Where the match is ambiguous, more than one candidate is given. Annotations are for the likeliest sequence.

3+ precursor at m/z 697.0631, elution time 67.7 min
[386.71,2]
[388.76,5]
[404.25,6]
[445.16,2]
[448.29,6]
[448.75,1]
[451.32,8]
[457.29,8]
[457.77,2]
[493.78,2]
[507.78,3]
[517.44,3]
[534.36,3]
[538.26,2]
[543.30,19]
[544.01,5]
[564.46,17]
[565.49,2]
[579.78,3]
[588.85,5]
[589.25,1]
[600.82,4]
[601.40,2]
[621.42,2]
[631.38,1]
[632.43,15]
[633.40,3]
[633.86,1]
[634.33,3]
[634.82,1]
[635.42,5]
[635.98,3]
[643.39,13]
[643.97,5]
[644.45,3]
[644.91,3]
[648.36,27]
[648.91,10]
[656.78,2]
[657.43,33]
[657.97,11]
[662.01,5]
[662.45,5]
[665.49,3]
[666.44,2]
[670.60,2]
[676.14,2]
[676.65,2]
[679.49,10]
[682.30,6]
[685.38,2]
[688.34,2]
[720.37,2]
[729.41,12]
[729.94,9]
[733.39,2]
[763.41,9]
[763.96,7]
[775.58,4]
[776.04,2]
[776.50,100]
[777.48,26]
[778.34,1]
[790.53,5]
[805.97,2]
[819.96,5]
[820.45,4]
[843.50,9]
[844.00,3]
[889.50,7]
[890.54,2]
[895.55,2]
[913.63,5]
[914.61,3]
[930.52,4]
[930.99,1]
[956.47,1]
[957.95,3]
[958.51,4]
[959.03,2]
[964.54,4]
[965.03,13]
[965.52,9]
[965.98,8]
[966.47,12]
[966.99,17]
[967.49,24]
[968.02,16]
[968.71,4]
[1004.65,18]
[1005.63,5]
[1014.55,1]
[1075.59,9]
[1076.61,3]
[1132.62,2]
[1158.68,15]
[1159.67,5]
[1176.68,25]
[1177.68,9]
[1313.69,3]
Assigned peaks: {"b1": 404.25, "y1": 451.32, "y5^2": 457.29, "b2": 517.44, "y7^2": 543.30, "y2": 564.46, "y2 iso1": 565.49, "b9^2": 588.85, "b3": 632.43, "b3 iso1": 633.40, "b10-H2O^2": 648.36, "b10^2": 657.43, "y3-NH3": 662.45, "y3": 679.49, "y11^2": 729.41, "b4": 733.39, "b12^2": 763.41, "y4": 776.50, "y4 iso1": 777.48, "b5": 790.53, "b13^2": 819.96, "y13^2": 843.50, "b6": 889.50, "b6 iso1": 890.54, "y5": 913.63, "y5 iso1": 914.61, "b7": 1004.65, "b7 iso1": 1005.63, "b8": 1075.59, "b8 iso1": 1076.61, "b9-H2O": 1158.68, "b9-H2O iso1": 1159.67, "b9": 1176.68, "b9 iso1": 1177.68, "b10": 1313.69}
Rank 1: [+304.2071]-VLDTGVDATHPDLK[+304.2071]
Confidence: 99%
Could also be: none
Modifications: a TMTpro tag on the N-terminus and a TMTpro tag on K14
Elemental formula: C80[13C]14H155N19[15N]4O29
Theoretical neutral mass: 2088.1712 Da
Error: -1.8 ppm
Intensity explained: 60%
Peptide ends: one end was not made by the enzyme
Residues the ladder does not order: none

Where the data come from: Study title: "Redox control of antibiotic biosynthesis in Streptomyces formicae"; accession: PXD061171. Derived from Streptomyces formicae. Conditions of this sample: material: whole-cell biomass; medium: SFM agar; time: 5 days growth. The protease here was trypsin. Mass spectrometer: Orbitrap Eclipse. Fragmentation method: CID. Low-resolution MS/MS; allow 0.5 m/z on fragment masses.